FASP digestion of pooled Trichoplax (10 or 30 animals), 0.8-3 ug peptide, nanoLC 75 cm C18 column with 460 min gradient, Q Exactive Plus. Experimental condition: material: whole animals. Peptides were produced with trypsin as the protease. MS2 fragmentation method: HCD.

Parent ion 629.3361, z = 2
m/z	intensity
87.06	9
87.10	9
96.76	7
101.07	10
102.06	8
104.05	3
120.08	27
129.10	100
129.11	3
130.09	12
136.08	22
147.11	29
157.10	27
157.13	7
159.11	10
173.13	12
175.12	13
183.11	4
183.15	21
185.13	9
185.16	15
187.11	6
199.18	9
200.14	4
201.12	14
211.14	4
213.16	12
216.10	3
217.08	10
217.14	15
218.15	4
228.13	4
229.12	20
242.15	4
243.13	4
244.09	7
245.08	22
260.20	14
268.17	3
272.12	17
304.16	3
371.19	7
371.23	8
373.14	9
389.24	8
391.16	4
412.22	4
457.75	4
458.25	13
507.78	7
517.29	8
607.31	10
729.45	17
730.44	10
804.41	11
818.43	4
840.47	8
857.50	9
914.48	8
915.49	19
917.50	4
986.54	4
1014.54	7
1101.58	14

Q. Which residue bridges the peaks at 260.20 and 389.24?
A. For a gap of 129.04, the match is glutamate (E), with residue mass 129.04.

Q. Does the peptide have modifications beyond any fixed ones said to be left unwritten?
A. Nope.

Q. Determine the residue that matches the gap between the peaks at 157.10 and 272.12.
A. The residue mass of aspartate (D) is 115.03, which matches the gap of 115.02.

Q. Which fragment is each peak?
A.
m/z 101.07: immonium Q
m/z 102.06: immonium E
m/z 129.10: a2
m/z 130.09: y1-NH3
m/z 147.11: y1
m/z 157.10: b2
m/z 260.20: y2
m/z 272.12: b3
m/z 371.19: int. LQE
m/z 371.23: y3-H2O
m/z 373.14: int. DEQ
m/z 389.24: y3
m/z 517.29: y4
m/z 729.45: y6
m/z 840.47: y7-NH3
m/z 857.50: y7
m/z 986.54: y8
m/z 1101.58: y9

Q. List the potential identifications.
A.
* GVDEQVLQELK (99%)

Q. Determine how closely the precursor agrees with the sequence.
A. Computed m/z 629.3379, giving -2.8 ppm error.

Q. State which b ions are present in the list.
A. b2 and b3.

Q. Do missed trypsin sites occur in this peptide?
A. Zero missed sites.

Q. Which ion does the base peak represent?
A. You are looking at a2 at m/z 129.10, which corresponds to the first 2 residues (GV), charge 1+, minus CO.